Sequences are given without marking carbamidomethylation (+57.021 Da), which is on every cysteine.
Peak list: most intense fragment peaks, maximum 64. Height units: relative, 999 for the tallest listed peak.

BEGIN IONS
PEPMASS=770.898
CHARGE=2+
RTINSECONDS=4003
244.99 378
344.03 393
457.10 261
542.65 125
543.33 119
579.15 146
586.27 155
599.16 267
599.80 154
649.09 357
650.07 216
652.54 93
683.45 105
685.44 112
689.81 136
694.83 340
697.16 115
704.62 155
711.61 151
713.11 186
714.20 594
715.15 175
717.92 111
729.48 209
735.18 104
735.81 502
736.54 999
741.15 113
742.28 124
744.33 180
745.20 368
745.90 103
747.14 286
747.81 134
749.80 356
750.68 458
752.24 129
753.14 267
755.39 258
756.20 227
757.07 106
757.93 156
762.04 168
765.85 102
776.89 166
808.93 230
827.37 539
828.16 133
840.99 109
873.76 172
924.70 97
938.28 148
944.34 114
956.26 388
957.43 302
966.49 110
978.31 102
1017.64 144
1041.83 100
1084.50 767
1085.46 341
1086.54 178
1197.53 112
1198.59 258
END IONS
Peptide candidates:
  DEVIKELQEFYK (prob. 0.99)
Modifications: none | Molecular formula: C71H109N15O23 | Theoretical neutral mass: 1539.7821 Da | Bond coverage: 7 of 11 | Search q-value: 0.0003 | Precursor neutral mass: 1539.781 Da
Ion assignments: 586.27 y4, 714.20 y5, 827.37 y6, 956.26 y7, 1084.50 y8, 1197.53 y9, 649.09 y10^2, 244.99 b2, 344.03 b3, 457.10 y3 or b4, 542.65 y8^2 or b9^2, 697.16 b6-17 or y5-17, 762.04 precursor-18^2, 715.15 y5 13C, 957.43 y7 13C, 1085.46 y8 13C

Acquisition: Protease used: trypsin. Fragmentation was carried out by CID. MS2 resolution: low (0.5 m/z tolerance).